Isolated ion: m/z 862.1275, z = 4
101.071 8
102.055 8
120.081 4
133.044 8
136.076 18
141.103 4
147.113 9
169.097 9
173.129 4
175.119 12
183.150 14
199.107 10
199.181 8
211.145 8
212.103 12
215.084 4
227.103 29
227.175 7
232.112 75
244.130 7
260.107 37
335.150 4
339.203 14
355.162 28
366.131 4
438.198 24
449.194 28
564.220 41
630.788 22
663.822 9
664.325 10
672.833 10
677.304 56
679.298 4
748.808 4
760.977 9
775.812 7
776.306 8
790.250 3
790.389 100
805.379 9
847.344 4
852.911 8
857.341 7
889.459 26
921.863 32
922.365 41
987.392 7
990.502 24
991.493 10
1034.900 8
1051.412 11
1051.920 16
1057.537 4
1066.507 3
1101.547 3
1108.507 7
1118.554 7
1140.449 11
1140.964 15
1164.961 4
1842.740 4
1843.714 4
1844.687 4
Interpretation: C[+57.0215]VPIQQC[+57.0215]GC[+57.0215]YHN[+0.9840]GAYYEPEQTVLIDNC[+57.0215]R
Est. probability: 0.70
Runners-up: C[+57.0215]VPIQQ[+0.9840]C[+57.0215]GC[+57.0215]YHNGAYYEPEQTVLIDNC[+57.0215]R (0.10); C[+57.0215]VPIQ[+0.9840]QC[+57.0215]GC[+57.0215]YHNGAYYEPEQTVLIDNC[+57.0215]R (0.10)
The fragments leave the site open.
Source protein: IgGFc-binding protein (FCGBP, Q9Y6R7) | Location: 2780-2807 | Taxon: Homo sapiens | Precursor neutral mass: 3444.481 Da
Fragment annotation under the best match: 175.119 = y1, 335.150 = y2, 449.194 = y3, 564.220 = y4, 677.304 = y5, 790.389 = y6, 889.459 = y7, 990.502 = y8, 1118.554 = y9, 672.833 = y11^2, 260.107 = b2, 1051.412 = b17^2, 1101.547 = y9-NH3, 663.822 = y11-H2O^2, 664.325 = y11-NH3^2, 133.044 = a1, 232.112 = a2, 183.150 = int PI-CO, 199.107 = int EP-CO, 199.181 = int LI-CO, 211.145 = int PI, 227.103 = int EP, 227.175 = int LI, 339.203 = int PIQ, 355.162 = int PEQ, 101.071 = immonium Q, 102.055 = immonium E, 136.076 = immonium Y, 1051.920 = b17^2+i

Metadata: This sample is of Homo sapiens origin. The sample: material: colorectal tissue, microdissected cells (FFPE); clinical group: normal mucosa. Fragmented using HCD.